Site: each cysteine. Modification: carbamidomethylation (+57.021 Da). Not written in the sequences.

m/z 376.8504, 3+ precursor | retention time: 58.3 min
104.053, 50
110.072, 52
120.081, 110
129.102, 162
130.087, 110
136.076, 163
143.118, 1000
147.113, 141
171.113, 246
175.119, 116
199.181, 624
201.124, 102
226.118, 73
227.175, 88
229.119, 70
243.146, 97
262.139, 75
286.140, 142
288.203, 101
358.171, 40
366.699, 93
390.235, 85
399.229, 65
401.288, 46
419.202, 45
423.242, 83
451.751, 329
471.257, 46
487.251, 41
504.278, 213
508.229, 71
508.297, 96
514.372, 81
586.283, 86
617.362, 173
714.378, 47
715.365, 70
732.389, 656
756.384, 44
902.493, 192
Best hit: LGDMSSYSIR
Conf.: 98%
Modified residues: none; Error: +1.1 ppm; Organism: Mus musculus; Neutral mass: 1127.529 Da; Residues whose order the peaks leave open: M4-S8
Explained peaks:
143.118 a2+
171.113 b2+
136.076 imm(Y)
286.140 b3+
175.119 y1+
288.203 y2+
508.229 y9++
104.053 imm(M)
Apparently also in the isolation window: IIGIDINKDK/3 at m/z 376.89, with y1+ 147.113, b2+ 227.175, y2+ 262.139, y3+ 390.235, y4+ 504.278, y5+ 617.362, y6+ 732.389, y8+ 902.493

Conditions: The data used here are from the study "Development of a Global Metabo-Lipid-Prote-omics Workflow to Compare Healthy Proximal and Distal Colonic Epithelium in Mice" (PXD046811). Origin (species): Mus musculus. Protease: trypsin. Instrument and fragmentation method: Q Exactive HF-X, HCD.